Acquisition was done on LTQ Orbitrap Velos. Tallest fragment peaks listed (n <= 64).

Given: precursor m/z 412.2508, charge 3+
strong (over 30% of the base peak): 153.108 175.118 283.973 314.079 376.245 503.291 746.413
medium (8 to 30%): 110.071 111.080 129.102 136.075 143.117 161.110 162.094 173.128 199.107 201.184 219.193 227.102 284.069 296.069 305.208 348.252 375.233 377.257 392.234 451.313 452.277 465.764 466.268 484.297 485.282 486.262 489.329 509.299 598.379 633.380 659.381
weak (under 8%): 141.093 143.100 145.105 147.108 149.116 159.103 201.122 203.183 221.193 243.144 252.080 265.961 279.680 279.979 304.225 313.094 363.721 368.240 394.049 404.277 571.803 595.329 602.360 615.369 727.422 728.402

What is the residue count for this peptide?
A total of 9 residues.

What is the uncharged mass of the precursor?
That works out to 1233.731 Da: (m/z − 1.00728) × 3.

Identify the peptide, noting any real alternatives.
[iTRAQ8plex]-AISGVQTVR (99%)

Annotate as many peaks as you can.
376.245: b1, 175.118: y1, 503.291: y4, 746.413: y7, 633.380: b4, 659.381: y6, 305.208: intact tag, 489.329: b2, 375.233: y3, 485.282: y4-H2O, 486.262: y4-NH3, 348.252: a1, 615.369: b4-H2O, 602.360: y5, 728.402: y7-H2O, 243.144: y4-H2O++

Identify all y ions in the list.
y1, y3, y4, y5, y6 and y7.

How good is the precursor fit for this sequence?
A theoretical m/z of 412.2522 puts the error at -3.4 ppm.